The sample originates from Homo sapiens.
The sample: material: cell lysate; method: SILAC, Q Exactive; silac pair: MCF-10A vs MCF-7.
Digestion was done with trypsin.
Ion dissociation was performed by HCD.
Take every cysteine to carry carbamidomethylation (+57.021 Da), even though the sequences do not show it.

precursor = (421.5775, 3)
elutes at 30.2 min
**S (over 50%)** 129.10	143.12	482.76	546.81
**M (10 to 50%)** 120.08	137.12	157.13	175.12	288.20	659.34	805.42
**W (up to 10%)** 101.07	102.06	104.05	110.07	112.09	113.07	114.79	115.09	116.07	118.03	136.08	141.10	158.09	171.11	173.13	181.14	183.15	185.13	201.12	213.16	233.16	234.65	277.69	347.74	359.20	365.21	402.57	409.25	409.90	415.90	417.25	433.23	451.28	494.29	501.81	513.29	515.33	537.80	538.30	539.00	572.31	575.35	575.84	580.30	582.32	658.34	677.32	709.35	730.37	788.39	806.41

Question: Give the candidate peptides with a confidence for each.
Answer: GLKVREYELR
Assignment confidence: 99%

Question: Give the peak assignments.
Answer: imm E (102.06), imm R-NH3 (112.09), imm Y (136.08), b3-H2O^2+ (141.10), a2 (143.12), y1-NH3 (158.09), b2 (171.11), y1 (175.12), b5^2+ (277.69), y2 (288.20), y9^3+ (402.57), p-NH3^3+ (415.90), y3 (417.25), y6^2+ (433.23), y7^2+ (482.76), y8-H2O^2+ (537.80), y8-NH3^2+ (538.30), y8^2+ (546.81), y4 (580.30), y5 (709.35)